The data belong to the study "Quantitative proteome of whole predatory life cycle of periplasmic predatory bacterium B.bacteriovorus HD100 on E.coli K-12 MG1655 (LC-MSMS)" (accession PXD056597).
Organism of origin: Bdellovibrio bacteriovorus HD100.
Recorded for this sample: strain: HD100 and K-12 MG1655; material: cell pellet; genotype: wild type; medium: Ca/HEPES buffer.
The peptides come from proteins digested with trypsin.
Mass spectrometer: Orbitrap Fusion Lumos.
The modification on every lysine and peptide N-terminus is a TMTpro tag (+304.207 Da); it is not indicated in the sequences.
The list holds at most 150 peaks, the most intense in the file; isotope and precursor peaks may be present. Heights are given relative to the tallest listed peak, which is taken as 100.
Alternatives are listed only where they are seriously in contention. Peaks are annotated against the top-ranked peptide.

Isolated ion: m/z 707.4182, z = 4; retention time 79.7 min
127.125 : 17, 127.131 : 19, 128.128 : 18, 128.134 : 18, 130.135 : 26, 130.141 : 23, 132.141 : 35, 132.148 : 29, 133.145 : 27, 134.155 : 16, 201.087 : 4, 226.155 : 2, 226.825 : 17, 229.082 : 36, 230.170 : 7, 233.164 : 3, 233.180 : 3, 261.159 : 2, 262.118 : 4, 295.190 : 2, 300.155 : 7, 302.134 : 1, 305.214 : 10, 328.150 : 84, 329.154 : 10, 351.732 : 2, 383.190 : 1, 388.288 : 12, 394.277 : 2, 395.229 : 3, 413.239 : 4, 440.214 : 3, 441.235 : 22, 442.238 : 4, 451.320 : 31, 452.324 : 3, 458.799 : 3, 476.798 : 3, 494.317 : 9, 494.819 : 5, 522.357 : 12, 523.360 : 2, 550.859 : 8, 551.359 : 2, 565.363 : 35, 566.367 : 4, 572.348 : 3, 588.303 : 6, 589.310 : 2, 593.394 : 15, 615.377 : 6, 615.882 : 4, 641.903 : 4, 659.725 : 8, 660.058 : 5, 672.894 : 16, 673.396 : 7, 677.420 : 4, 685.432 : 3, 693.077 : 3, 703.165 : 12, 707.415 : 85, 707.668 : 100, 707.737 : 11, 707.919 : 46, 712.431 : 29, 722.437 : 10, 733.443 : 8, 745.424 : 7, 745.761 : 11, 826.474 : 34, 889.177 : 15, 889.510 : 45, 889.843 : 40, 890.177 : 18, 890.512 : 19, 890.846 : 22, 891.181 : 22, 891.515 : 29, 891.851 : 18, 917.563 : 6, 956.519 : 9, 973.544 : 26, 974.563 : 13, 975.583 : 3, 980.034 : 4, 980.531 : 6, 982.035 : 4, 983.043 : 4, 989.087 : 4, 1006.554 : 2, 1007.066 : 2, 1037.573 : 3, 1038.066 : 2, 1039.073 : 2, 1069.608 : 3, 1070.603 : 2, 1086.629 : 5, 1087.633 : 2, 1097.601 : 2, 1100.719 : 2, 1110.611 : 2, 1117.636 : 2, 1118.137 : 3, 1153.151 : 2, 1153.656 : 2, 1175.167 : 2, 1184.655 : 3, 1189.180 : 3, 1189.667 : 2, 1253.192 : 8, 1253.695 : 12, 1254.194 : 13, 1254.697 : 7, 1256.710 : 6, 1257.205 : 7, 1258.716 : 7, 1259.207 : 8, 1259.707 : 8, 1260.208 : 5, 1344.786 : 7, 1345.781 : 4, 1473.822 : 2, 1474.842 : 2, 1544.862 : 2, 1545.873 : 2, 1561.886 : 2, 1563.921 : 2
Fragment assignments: 451.320 y1; 522.357 y2; 593.394 y3; 722.437 y4; 641.903 y6++; 677.420 y7++; 1006.554 y13++; 295.190 b2++; 351.732 b3++; 458.799 b5++; 494.317 b6++; 1100.719 b7; 550.859 b7++; 615.377 b8++; 1344.786 b9; 672.894 b9++; 1473.822 b10; 1544.862 b11; 989.087 b12++; 659.725 b12+++; 1117.636 b14++; 745.424 b14+++; 1153.151 b15++; 1175.167 y16-NH3++; 572.348 b2-NH3; 685.432 b3-NH3; 703.165 prec-NH3++++; 707.415 prec++++; 305.214 tag ion; 127.125 reporter ion; 127.131 reporter ion; 128.128 reporter ion; 128.134 reporter ion; 130.135 reporter ion; 130.141 reporter ion; 132.141 reporter ion; 132.148 reporter ion; 133.145 reporter ion; 134.155 reporter ion; 452.324 y1 iso1; 494.819 b6++ iso1; 523.360 y2 iso1; 551.359 b7++ iso1; 615.882 b8++ iso1; 660.058 b12+++ iso1; 673.396 b9++ iso1; 707.668 prec++++ iso1; 707.919 prec++++ iso2; 745.761 b14+++ iso1; 1118.137 b14++ iso1; 1153.656 b15++ iso1; 1345.781 b9 iso1; 1545.873 b11 iso1
Top hit: RQLLTALEDEAKQEAAK (0.99)
Monoisotopic mass: 2825.6432 Da
Mass error: +0.2 ppm
Bonds covered: 15 of 16
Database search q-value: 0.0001
Stretches of unproven order: R1-Q2